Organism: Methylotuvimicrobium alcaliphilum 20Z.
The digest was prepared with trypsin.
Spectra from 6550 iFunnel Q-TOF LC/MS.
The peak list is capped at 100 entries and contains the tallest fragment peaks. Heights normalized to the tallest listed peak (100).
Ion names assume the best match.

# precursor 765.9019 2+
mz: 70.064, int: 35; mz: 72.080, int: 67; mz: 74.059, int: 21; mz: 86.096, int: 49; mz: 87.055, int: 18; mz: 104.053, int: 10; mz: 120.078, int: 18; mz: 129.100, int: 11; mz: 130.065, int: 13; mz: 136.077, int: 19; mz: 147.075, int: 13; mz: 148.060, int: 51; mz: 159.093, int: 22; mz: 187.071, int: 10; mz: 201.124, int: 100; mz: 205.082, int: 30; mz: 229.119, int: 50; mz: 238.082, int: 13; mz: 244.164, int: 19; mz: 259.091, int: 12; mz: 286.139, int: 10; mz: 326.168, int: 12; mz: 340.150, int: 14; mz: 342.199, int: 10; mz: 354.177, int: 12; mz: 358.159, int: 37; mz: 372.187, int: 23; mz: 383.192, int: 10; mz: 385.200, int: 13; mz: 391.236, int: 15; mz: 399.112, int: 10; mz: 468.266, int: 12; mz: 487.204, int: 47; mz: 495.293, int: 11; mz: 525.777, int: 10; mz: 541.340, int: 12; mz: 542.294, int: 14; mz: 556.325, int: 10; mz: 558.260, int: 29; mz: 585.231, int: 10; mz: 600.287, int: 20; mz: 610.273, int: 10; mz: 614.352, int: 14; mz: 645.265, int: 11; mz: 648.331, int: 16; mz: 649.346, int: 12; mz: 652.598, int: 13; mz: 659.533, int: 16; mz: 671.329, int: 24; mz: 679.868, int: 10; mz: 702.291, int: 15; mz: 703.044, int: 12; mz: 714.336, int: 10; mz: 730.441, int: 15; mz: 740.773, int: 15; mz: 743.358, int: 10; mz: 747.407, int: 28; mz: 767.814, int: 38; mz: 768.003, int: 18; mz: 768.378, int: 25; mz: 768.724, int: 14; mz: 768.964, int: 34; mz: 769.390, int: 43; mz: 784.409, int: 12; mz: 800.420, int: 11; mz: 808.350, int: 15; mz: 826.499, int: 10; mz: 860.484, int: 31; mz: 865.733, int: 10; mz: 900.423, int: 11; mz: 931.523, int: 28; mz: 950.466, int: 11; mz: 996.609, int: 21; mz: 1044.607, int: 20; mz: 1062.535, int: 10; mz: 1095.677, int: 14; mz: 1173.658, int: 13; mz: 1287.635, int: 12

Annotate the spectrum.
244.16	y2 +PK
391.24	y3 +F
648.33	y5 +EQ
747.41	y6 +V
860.48	y7 +L
931.52	y8 +A
1044.61	y9 +L
1173.66	y10 +E
229.12	b2 +DL
358.16	b3 +E
487.20	b4 +E
600.29	b5 +L
671.33	b6 +A
784.41	b7 +L
1287.64	b11
340.15	b3-H2O
201.12	a2
259.09	EE internal
70.06	immonium P
72.08	immonium V
86.10	immonium L/I
120.08	immonium F

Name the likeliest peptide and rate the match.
{"DLEELALVEQFPK": "99%"}

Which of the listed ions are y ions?
y2, y3, y5, y6, y7, y8, y9 and y10.

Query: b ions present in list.
b2, b3, b4, b5, b6, b7 and b11.

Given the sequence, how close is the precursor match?
The deviation from the calculated m/z of 765.9061 is -5.5 ppm.

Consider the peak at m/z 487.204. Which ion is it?
For m/z 487.204, the assignment is b4: the first 4 residues (DLEE), charge 1+.